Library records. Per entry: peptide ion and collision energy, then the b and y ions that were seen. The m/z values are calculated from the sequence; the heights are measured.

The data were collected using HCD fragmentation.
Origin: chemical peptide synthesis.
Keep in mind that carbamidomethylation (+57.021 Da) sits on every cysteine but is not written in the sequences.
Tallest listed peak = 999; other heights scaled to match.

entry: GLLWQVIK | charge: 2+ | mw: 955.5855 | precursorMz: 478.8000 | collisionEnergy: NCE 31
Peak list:
#1 147.1128|230 = y1+
#2 171.1128|280 = b2+
#3 260.1969|130 = y2+
#4 359.2653|230 = y3+
#5 487.3239|340 = y4+
#6 673.4032|999 = y5+
#7 786.4872|559 = y6+
$$$$

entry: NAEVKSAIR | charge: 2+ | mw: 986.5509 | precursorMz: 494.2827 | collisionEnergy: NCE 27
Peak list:
#1 175.1190|440 = y1+
#2 186.0873|609 = b2+
#3 288.2030|230 = y2+
#4 315.1299|999 = b3+
#5 337.2214|230 = y6++
#6 401.7427|500 = y7++
#7 414.1983|370 = b4+
#8 437.2613|519 = y8++
#9 446.2722|639 = y4+
#10 574.3671|919 = y5+
#11 673.4355|999 = y6+
#12 700.3624|170 = b7+
#13 802.4781|360 = y7+
#14 813.4465|200 = b8+
$$$$

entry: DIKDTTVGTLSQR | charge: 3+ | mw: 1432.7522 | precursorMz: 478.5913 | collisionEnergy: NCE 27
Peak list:
#1 175.1190|80 = y1+
#2 229.1183|80 = b2+
#3 252.1505|90 = y4++
#4 302.6743|40 = y5++
#5 303.1775|90 = y2+
#6 331.1850|20 = y6++
#7 337.6714|30 = b6++
#8 357.2133|20 = b3+
#9 380.7192|20 = y7++
#10 387.2056|10 = b7++
#11 390.2096|899 = y3+
#12 415.7163|20 = b8++
#13 431.2431|30 = y8++
#14 466.2402|30 = b9++
#15 472.2402|80 = b4+
#16 503.2936|440 = y4+
#17 573.2878|100 = b5+
#18 603.3279|70 = y11++
#19 604.3413|240 = y5+
#20 661.3628|999 = y6+
#21 674.3356|480 = b6+
#22 760.4312|70 = y7+
#23 773.4039|90 = b7+
#24 830.4254|60 = b8+
#25 931.4731|50 = b9+
$$$$

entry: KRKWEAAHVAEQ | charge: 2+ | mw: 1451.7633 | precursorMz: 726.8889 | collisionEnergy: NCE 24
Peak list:
#1 147.0764|80 = y1+
#2 276.1190|40 = y2+
#3 285.2033|30 = b2+
#4 347.1561|80 = y3+
#5 413.2983|20 = b3+
#6 446.2245|80 = y4+
#7 504.2803|150 = b8++
#8 553.8145|539 = b9++
#9 583.2834|90 = y5+
#10 589.3331|450 = b10++
#11 599.3776|20 = b4+
#12 653.8544|999 = b11++
#13 662.8415|130 = y11++
#14 725.3577|70 = y7+
#15 728.4202|60 = b5+
#16 799.4573|30 = b6+
#17 854.4003|20 = y8+
#18 870.4944|110 = b7+
#19 1007.5533|130 = b8+
#20 1040.4796|30 = y9+
#21 1106.6218|140 = b9+
#22 1168.5746|30 = y10+
#23 1177.6589|60 = b10+
#24 1306.7015|30 = b11+
$$$$